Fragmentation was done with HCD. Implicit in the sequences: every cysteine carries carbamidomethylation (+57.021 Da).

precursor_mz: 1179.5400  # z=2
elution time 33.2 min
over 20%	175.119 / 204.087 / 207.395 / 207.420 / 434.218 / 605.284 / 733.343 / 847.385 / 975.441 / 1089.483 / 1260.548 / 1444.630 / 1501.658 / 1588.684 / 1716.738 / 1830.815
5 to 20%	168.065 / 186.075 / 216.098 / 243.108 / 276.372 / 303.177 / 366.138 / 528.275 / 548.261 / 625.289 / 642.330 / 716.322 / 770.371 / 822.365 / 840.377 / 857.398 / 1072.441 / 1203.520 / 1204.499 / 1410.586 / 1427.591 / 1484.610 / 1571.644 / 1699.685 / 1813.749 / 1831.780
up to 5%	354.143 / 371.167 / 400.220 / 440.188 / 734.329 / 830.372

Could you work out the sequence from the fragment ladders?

The precursor ion (m/z 1179.5400, charge 2+) has a neutral mass of 2357.065 Da.

Starting from water plus a proton (19.018), the y series reads from the C-terminus:
y1 175.119: +156.101 = R
y2 303.177: +128.058 = Q
y3 434.218: +131.041 = M
y4 548.261: +114.043 = N
y5 605.284: +57.023 = G
y6 733.343: +128.059 = Q
y7 847.385: +114.042 = N
y8 975.441: +128.056 = Q
y9 1089.483: +114.042 = N
y10 1203.520: +114.037 = N
y11 1260.548: +57.028 = G
y13 1444.630: +184.082 = a gap consistent with P + S
y14 1501.658: +57.028 = G
y15 1588.684: +87.026 = S
y16 1716.738: +128.054 = Q
Going from the last y ion to the whole peptide (MH+): 641.33 = unidentified residues

b series, N-terminal residue first, counted from a proton (1.007):
b ion 400.220: +399.213 = unidentified residues
b ion 528.275: +128.055 = Q
b ion 642.330: +114.055 = N
b ion 770.371: +128.041 = Q
b ion 857.398: +87.027 = S

Result: <399.213>QNQSG<184.082>GNNQNQGNMQR, incomplete where a mass is shown.

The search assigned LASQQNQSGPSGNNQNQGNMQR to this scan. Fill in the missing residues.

399.213 = LASQ (calculated 399.212)
184.082 = PS (calculated 184.085)
Its calculated mass is 2357.053 Da, and the precursor gives 2357.065.

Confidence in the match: firm, 99%
Assigned peaks: 175.119 y1+, 216.098 SQ internal, 243.108 QN internal, 303.177 y2+, 371.167 QQN internal, 400.220 b4+, 434.218 y3+, 528.275 b5+, 548.261 y4+, 605.284 y5+, 625.289 b6-NH3+, 642.330 b6+, 716.322 y6-NH3+, 733.343 y6+, 770.371 b7+, 830.372 y7-NH3+, 840.377 b8-NH3+, 847.385 y7+, 857.398 b8+, 975.441 y8+, 1072.441 y9-NH3+, 1089.483 y9+, 1203.520 y10+, 1260.548 y11+, 1427.591 y13-NH3+, 1444.630 y13+, 1484.610 y14-NH3+, 1501.658 y14+, 1571.644 y15-NH3+, 1588.684 y15+, 1716.738 y16+, 1813.749 y17-NH3+, 1830.815 y17+